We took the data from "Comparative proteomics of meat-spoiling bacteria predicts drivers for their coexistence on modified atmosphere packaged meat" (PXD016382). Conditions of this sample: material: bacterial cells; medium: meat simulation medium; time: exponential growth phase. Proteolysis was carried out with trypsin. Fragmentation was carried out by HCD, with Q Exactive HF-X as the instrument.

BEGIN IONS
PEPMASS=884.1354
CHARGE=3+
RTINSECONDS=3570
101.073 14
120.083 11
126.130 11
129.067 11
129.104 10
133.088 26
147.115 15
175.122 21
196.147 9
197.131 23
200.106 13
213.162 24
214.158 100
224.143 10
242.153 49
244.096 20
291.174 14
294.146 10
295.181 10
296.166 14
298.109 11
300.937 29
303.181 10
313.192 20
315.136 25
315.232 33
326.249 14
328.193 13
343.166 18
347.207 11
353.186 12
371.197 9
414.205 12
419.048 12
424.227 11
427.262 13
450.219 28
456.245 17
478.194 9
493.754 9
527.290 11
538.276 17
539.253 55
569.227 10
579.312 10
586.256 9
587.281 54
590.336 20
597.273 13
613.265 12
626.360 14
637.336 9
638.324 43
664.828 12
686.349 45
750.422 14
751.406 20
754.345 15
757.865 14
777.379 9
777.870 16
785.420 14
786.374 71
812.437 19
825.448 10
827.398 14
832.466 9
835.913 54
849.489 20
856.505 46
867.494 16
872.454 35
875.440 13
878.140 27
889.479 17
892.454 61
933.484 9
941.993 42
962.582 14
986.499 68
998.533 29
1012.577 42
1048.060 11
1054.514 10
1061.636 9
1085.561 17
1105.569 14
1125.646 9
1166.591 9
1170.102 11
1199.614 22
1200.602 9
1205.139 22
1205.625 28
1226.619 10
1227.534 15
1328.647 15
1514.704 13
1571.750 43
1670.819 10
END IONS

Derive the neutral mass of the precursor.
First m/z − 1.00728, then × 3: 2649.384 Da.

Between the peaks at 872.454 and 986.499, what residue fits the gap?
The separation is 114.045, consistent with asparagine (N) at residue mass 114.043.

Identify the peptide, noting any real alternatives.
1. QIAQDVLVLVGGEENVNSVVHCATR (99%)

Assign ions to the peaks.
101.073 (a1); 175.122 (y1); 200.106 (AQ internal); 213.162 (VL internal); 214.158 (a2); 224.143 (b2-H2O); 242.153 (b2); 244.096 (QD internal); 294.146 (y5²⁺); 295.181 (b3-H2O); 296.166 (b3-NH3); 313.192 (b3); 315.136 (AQD internal); 326.249 (LVL internal); 328.193 (DVL internal); 343.166 (QDV internal); 347.207 (y3); 414.205 (AQDV internal); 424.227 (b4-NH3); 427.262 (DVLV internal); 450.219 (y4); 493.754 (y9²⁺); 538.276 (b5-H2O); 539.253 (b5-NH3); 587.281 (y5); 637.336 (b6-H2O); 638.324 (b6-NH3); 664.828 (y12²⁺); 686.349 (y6); 750.422 (b7-H2O); 751.406 (b7-NH3); 757.865 (y14²⁺); 777.379 (y15-H2O²⁺); 777.870 (y15-NH3²⁺); 785.420 (y7); 786.374 (y15²⁺); 827.398 (y16-NH3²⁺); 835.913 (y16²⁺); 849.489 (b8-H2O); 867.494 (b8); 872.454 (y8); 878.140 (precursor-H2O³⁺); 892.454 (y17²⁺); 933.484 (y18-NH3²⁺); 941.993 (y18²⁺); 962.582 (b9-H2O); 986.499 (y9); 998.533 (y19²⁺); 1048.060 (y20²⁺); 1061.636 (b10-H2O); 1085.561 (y10); 1105.569 (y21²⁺); 1199.614 (y11); 1205.139 (y23²⁺); 1328.647 (y12); 1514.704 (y14); 1571.750 (y15); 1670.819 (y16)

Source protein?
PTS system sucrose-specific EIIBCA component (MX635_09640, A0AAW8RB16, Carnobacterium divergens), residues 5 to 29; the same sequence is also encoded elsewhere (other genes: 1).

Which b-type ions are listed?
b2, b3 and b8.

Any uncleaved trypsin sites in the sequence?
None.

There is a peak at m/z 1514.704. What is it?
The peak at m/z 1514.704 comes from y14, that is, the last 14 residues (GEENVNSVVHCATR), charge 1+.